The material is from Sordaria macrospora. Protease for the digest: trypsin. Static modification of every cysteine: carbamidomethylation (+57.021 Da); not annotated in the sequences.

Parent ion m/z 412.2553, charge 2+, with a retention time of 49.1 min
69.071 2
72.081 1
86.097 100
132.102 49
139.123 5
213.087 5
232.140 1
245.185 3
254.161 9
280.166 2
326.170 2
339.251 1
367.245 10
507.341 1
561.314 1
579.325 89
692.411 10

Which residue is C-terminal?
That is leucine or isoleucine (L/I).

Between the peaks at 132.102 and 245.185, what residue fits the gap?
The separation is 113.083, consistent with leucine or isoleucine (L/I) at residue mass 113.084.

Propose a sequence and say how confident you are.
RPLPDIL - 0.95

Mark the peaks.
86.10,imm(L/I)
579.33,b5
132.10,y1
367.25,b3
692.41,b6
254.16,b2
213.09,internal PD
245.19,y2
326.17,internal LPD
339.25,a3
561.31,b5-H2O